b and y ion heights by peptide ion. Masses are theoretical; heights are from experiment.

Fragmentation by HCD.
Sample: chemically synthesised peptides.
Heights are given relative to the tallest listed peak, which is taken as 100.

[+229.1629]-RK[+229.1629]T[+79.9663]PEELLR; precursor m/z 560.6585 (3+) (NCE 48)
175.119, int 100 <y1>
288.203, int 9 <y2>
372.268, int 6 <b2²⁺>
386.271, int 21 <b1>
401.287, int 24 <y3>
469.223, int 14 <y7²⁺>
530.330, int 19 <y4>
659.372, int 3 <y5>
756.425, int 40 <y6>

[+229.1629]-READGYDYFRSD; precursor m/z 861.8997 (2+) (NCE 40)
134.045, int 5 <y1>
221.077, int 6 <y2>
377.178, int 8 <y3>
386.271, int 25 <b1>
515.314, int 11 <b2>
518.748, int 100 <b7²⁺>
524.246, int 10 <y4>
586.351, int 7 <b3>
600.280, int 7 <b8²⁺>
673.814, int 5 <b9²⁺>
687.310, int 83 <y5>
701.378, int 74 <b4>
751.865, int 6 <b10²⁺>
802.337, int 9 <y6>
1022.421, int 46 <y8>
1036.490, int 55 <b7>
1208.485, int 9 <y10>

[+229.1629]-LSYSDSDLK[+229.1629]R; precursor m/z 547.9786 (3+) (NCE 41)
175.119, int 69 <y1>
266.692, int 4 <y2²⁺>
323.234, int 100 <y3²⁺>
343.254, int 33 <b1>
380.748, int 5 <y4²⁺>
424.264, int 88 <y5²⁺>
430.286, int 40 <b2>
481.777, int 3 <y6²⁺>
525.293, int 5 <y7²⁺>
532.377, int 1 <y2>
593.350, int 23 <b3>
606.825, int 6 <y8²⁺>
645.461, int 8 <y3>
650.341, int 26 <y9²⁺>
680.382, int 13 <b4>
734.408, int 17 <b9²⁺>
795.409, int 48 <b5>
847.520, int 6 <y5>
882.441, int 4 <b6>
962.547, int 3 <y6>
997.468, int 33 <b7>
1049.579, int 6 <y7>
1110.552, int 4 <b8>
1212.642, int 3 <y8>
1299.674, int 8 <y9>

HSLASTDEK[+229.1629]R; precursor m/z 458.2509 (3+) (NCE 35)
175.119, int 26 <y1>
225.098, int 21 <b2>
266.692, int 18 <y2²⁺>
331.213, int 24 <y3²⁺>
338.182, int 2 <b3>
388.727, int 2 <y4²⁺>
409.219, int 3 <b4>
482.767, int 8 <y6²⁺>
518.285, int 21 <y7²⁺>
574.827, int 46 <y8²⁺>
599.817, int 3 <b9²⁺>
618.343, int 100 <y9²⁺>
712.326, int 3 <b7>

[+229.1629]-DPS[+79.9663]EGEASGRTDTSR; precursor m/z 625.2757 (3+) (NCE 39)
175.119, int 47 <y1>
262.151, int 6 <y2>
345.197, int 100 <b1>
363.199, int 62 <y3>
396.702, int 2 <y7²⁺>
440.218, int 5 <y8²⁺>
442.250, int 6 <b2>
475.736, int 44 <y9²⁺>
478.226, int 7 <y4>
568.768, int 23 <y11²⁺>
579.273, int 17 <y5>
633.289, int 5 <y12²⁺>

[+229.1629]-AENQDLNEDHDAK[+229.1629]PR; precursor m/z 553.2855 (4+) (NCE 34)
175.119, int 3 <y1>
272.172, int 8 <y2>
301.207, int 32 <b1>
315.218, int 1 <y3²⁺>
318.189, int 7 <y6³⁺>
350.737, int 30 <y4²⁺>
356.531, int 4 <y7³⁺>
399.546, int 2 <y8³⁺>
408.250, int 10 <y5²⁺>
430.250, int 49 <b2>
437.560, int 7 <y9³⁺>
475.255, int 8 <y10³⁺>
476.780, int 62 <y6²⁺>
513.597, int 2 <y11³⁺>
534.293, int 34 <y7²⁺>
544.293, int 43 <b3>
598.815, int 39 <y8²⁺>
629.430, int 2 <y3>
655.836, int 100 <y9²⁺>
672.351, int 10 <b4>
700.467, int 10 <y4>
712.378, int 35 <y10²⁺>
755.834, int 1 <b11²⁺>
769.892, int 24 <y11²⁺>
787.378, int 54 <b5>
815.494, int 2 <y5>
900.462, int 4 <b6>

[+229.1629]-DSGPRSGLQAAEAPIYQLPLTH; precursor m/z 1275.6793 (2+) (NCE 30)
156.077, int 21 <y1>
257.124, int 23 <y2>
345.197, int 12 <b1>
370.208, int 2 <y3>
432.229, int 2 <b2>
467.261, int 100 <y4>
489.251, int 1 <b3>
580.345, int 15 <y5>
699.862, int 2 <b12²⁺>
708.404, int 5 <y6>
735.381, int 4 <b13²⁺>
742.405, int 1 <b5>
783.907, int 3 <b14²⁺>
829.437, int 1 <b6>
840.449, int 9 <b15²⁺>
871.467, int 8 <y7>
886.458, int 1 <b7>
921.981, int 10 <b16²⁺>
986.010, int 55 <b17²⁺>
999.542, int 2 <b8>
1031.558, int 1 <y19²⁺>
1042.552, int 78 <b18²⁺>
1081.604, int 13 <y9>
1091.079, int 6 <b19²⁺>
1103.584, int 31 <y21²⁺>
1127.601, int 3 <b9>
1147.621, int 27 <b20²⁺>
1152.641, int 8 <y10>
1198.145, int 44 <b21²⁺>
1198.638, int 43 <b10>
1269.675, int 3 <b11>
1281.684, int 1 <y11>
1352.721, int 2 <y12>
1398.718, int 11 <b12>
1423.758, int 1 <y13>
1469.755, int 12 <b13>
1679.891, int 5 <b15>
1842.955, int 3 <b16>
1971.013, int 4 <b17>

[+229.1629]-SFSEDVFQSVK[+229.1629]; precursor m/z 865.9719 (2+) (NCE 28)
317.202, int 30 <b1>
376.276, int 93 <y1>
464.271, int 25 <b2>
475.344, int 20 <y2>
551.303, int 13 <b3>
562.376, int 43 <y3>
680.345, int 23 <b4>
690.435, int 26 <y4>
795.372, int 100 <b5>
837.503, int 48 <y5>
894.441, int 45 <b6>
936.572, int 60 <y6>
1041.509, int 23 <b7>
1051.599, int 17 <y7>
1169.568, int 19 <b8>
1180.641, int 9 <y8>
1256.600, int 14 <b9>
1267.673, int 13 <y9>
1355.668, int 14 <b10>
1414.742, int 10 <y10>

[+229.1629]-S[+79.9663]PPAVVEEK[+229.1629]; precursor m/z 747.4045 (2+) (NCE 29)
376.276, int 10 <y1>
397.169, int 100 <b1>
505.318, int 7 <y2>
549.324, int 19 <y8²⁺>
634.361, int 7 <y3>
662.311, int 1 <b4>
733.429, int 10 <y4>
761.380, int 3 <b5>
832.498, int 4 <y5>
860.448, int 1 <b6>
903.535, int 3 <y6>
989.491, int 1 <b7>
1000.588, int 8 <y7>
1097.640, int 78 <y8>
1118.533, int 1 <b8>

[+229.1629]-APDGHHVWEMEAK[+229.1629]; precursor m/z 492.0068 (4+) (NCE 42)
224.160, int 2 <y2²⁺>
301.207, int 22 <b1>
354.187, int 10 <b5²⁺>
376.276, int 81 <y1>
377.196, int 3 <b8³⁺>
420.210, int 2 <b9³⁺>
422.717, int 82 <b6²⁺>
447.313, int 82 <y2>
472.251, int 31 <b7²⁺>
513.287, int 30 <b3>
565.291, int 10 <b8²⁺>
570.308, int 17 <b4>
576.355, int 30 <y3>
629.812, int 16 <b9²⁺>
707.367, int 100 <b5>
844.426, int 6 <b6>
943.495, int 2 <b7>

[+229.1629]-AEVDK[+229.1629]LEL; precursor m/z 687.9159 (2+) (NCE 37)
301.207, int 23 <b1>
430.250, int 42 <b2>
473.295, int 2 <y6²⁺>
501.305, int 35 <b5²⁺>
529.318, int 20 <b3>
557.847, int 33 <b6²⁺>
622.369, int 62 <b7²⁺>
644.345, int 100 <b4>
731.486, int 64 <y4>
846.513, int 26 <y5>
945.582, int 16 <y6>
1001.603, int 3 <b5>
1074.624, int 15 <y7>